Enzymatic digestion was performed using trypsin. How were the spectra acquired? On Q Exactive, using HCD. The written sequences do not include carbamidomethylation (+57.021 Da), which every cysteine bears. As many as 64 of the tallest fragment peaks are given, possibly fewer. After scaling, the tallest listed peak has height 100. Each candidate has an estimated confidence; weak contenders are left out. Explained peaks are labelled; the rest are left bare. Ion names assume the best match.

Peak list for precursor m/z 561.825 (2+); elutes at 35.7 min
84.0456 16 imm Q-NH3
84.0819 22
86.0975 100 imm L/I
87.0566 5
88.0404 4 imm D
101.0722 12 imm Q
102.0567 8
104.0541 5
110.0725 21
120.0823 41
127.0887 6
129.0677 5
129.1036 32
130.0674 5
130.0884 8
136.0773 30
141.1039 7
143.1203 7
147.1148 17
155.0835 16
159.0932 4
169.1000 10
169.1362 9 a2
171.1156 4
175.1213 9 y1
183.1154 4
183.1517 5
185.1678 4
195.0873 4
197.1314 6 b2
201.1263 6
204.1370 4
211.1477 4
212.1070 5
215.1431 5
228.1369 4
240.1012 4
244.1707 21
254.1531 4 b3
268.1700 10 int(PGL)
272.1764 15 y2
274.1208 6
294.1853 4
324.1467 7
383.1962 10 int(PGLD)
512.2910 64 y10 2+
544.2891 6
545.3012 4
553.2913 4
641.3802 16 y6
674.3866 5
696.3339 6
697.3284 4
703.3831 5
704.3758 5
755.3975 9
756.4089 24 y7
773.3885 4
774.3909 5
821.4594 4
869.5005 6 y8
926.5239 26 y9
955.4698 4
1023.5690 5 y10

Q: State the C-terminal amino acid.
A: That is arginine (R).

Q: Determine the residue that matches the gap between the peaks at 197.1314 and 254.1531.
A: The match is glycine (G): gap 57.0217, residue mass 57.0215.

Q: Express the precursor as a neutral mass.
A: The value is 1121.635 Da, the product of (m/z − 1.00728) and 2.

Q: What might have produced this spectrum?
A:
1. VPGLDGAQIPR - 99%

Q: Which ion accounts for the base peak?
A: m/z 86.0975 represents imm L/I, namely the immonium ion of leucine or isoleucine.

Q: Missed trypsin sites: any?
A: Zero missed sites.

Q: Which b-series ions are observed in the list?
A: b2 and b3.

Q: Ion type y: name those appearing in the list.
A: y1, y2, y6, y7, y8, y9 and y10.